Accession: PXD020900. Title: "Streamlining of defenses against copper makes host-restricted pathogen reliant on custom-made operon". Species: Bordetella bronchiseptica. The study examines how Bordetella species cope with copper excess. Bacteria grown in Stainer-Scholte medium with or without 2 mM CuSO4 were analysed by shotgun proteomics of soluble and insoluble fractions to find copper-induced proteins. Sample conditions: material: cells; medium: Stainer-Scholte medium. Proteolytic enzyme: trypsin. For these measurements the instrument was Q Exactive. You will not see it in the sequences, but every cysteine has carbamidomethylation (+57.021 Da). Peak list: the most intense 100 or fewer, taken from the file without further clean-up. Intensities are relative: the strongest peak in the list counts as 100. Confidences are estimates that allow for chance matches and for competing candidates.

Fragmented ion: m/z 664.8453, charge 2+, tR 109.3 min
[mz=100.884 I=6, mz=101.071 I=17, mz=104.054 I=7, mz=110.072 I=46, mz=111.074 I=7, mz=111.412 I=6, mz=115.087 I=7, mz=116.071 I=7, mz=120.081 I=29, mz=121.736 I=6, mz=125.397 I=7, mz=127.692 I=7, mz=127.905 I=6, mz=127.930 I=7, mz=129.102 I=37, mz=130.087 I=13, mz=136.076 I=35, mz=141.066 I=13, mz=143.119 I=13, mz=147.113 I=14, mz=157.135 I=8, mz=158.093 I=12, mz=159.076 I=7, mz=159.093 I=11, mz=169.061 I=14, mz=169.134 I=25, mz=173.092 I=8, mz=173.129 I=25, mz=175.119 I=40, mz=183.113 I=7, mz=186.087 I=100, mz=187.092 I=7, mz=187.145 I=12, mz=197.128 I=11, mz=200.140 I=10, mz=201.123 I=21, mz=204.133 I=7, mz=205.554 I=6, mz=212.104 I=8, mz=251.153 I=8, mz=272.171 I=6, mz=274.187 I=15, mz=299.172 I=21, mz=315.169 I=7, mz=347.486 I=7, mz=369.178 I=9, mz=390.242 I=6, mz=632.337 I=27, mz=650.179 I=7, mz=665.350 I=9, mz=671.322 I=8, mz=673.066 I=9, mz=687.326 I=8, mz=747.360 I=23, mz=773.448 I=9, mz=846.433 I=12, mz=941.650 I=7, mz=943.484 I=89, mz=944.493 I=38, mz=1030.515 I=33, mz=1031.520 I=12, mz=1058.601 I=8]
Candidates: {"ANLSPVDASAEVR": 0.99}
Elemental formula: C55H93N17O21; Share of listed intensity explained: 56%; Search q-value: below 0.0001; Measured neutral mass: 1327.676 Da; Stretches of unproven order: A1-N2, A8-E11
Ion assignments:
- 175.119: y1
- 274.187: y2
- 632.337: y6
- 747.360: y7
- 846.433: y8
- 943.484: y9
- 1030.515: y10
- 186.087: b2
- 299.172: b3
- 169.061: b2-NH3
- 369.178: b4-NH3
- 158.093: a2
- 141.066: internal AS-H2O
- 159.076: internal AS
- 169.134: internal PV-CO
- 173.129: internal LS-CO
- 183.113: internal LS-H2O
- 197.128: internal PV
- 201.123: internal LS
- 315.169: internal NLS
- 187.092: b2 M+1
- 944.493: y9 M+1
- 1031.520: y10 M+1